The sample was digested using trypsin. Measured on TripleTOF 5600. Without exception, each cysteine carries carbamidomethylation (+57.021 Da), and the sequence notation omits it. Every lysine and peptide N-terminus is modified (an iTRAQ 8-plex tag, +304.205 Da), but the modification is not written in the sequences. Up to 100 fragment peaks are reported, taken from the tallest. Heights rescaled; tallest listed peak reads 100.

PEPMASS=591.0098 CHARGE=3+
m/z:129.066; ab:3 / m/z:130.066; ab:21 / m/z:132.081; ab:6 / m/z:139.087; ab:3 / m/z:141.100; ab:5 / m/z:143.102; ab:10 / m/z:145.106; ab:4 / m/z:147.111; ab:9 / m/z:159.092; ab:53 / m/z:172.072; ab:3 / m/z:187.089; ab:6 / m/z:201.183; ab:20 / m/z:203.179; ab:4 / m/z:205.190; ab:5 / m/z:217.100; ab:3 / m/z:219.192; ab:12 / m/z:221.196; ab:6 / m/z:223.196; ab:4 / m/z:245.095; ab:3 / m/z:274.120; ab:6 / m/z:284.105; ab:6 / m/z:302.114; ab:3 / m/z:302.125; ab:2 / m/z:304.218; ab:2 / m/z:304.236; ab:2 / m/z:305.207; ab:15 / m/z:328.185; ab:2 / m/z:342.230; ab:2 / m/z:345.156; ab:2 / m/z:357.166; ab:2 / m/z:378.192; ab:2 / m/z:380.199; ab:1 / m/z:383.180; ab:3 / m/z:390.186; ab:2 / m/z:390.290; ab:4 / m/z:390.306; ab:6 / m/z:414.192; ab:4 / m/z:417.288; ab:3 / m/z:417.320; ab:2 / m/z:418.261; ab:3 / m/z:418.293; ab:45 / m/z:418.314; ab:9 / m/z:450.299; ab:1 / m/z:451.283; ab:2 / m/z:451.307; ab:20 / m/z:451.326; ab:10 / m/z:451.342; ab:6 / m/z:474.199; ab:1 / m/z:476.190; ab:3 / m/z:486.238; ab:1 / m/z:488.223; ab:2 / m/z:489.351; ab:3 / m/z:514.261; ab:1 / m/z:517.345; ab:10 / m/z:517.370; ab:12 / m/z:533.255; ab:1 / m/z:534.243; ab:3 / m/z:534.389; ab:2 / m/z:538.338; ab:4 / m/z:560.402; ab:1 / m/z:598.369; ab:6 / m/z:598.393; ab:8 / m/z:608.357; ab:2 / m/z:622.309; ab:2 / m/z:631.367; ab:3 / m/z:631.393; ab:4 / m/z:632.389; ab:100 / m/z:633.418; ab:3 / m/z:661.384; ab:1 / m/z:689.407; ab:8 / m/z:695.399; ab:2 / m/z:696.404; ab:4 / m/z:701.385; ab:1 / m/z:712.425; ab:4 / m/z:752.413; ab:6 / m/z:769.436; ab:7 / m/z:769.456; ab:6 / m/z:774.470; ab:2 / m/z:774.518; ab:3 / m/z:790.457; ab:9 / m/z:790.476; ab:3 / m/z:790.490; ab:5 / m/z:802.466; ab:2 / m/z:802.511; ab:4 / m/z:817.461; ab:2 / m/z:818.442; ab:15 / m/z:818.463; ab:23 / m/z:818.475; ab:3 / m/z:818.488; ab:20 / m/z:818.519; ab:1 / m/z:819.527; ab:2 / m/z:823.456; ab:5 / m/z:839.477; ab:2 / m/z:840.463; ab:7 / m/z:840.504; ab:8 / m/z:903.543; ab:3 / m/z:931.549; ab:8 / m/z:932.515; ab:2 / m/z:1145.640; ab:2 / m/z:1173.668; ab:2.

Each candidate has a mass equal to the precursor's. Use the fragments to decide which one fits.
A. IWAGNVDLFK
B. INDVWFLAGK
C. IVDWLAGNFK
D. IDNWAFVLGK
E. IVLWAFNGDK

(C)
Ion matches (b and y): 4 for A, 3 for B, 11 for C, 2 for D and 3 for E.

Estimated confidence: high
Annotated peaks:
m/z 159.092: imm W
m/z 390.306: a1
m/z 418.293: b1
m/z 451.326: y1
m/z 486.238: internal DWLA
m/z 517.370: b2
m/z 598.393: y2
m/z 632.389: b3
m/z 695.399: y3-17
m/z 712.425: y3
m/z 752.413: y4-17
m/z 769.456: y4
m/z 790.476: a4
m/z 818.475: b4
m/z 823.456: y5-17
m/z 840.504: y5
m/z 931.549: b5
m/z 1173.668: b8